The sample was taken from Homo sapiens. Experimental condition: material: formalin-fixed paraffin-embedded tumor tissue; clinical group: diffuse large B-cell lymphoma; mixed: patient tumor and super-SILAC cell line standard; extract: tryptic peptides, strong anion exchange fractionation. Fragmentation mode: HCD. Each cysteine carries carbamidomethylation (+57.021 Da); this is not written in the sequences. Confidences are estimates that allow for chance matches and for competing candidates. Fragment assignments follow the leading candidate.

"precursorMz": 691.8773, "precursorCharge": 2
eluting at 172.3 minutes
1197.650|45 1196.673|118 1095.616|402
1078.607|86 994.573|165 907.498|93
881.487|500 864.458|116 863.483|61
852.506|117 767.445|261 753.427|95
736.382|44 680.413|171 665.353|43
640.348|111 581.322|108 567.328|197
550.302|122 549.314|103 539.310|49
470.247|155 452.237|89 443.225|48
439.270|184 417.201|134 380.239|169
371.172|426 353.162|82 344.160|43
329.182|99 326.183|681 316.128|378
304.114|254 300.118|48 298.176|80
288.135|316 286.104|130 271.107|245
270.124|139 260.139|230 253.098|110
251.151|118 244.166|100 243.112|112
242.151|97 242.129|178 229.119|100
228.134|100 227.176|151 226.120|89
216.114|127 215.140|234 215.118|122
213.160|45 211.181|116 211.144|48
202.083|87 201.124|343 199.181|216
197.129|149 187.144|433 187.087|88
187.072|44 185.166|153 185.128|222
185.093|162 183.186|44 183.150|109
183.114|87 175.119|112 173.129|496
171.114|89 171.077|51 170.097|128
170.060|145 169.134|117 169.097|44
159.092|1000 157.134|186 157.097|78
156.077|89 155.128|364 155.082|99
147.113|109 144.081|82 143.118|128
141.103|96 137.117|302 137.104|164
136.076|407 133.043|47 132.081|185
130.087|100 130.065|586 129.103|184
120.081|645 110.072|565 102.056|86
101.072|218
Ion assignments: 326.18 = y(3) +HGL; 439.27 = y(4) +L; 567.33 = y(5) +Q; 680.41 = y(6) +L; 767.45 = y(7) +S; 881.49 = y(8) +N; 994.57 = y(9) +L; 1095.62 = y(10) +T; 1196.67 = y(11) +T; 288.14 = b(2) +WT; 171.11 = y(2)-H2O; 550.30 = y(5)-NH3; 863.48 = y(8)-H2O; 864.46 = y(8)-NH3; 539.31 = y(10)-H2O(2+); 270.12 = b(2)-H2O; 371.17 = b(3)-H2O; 260.14 = a(2); 329.18 = internal TLN; 443.23 = internal NSLQ; 101.07 = imm Q; 110.07 = imm H; 159.09 = imm W
Interpretation: WTTLNSLQLHGL
Estimated probability: 99%
Formula: C63H99N17O18
Cleavages seen: 9 of 11
Neutral mass: 1381.740 Da
Order not shown by the fragments: H10-L12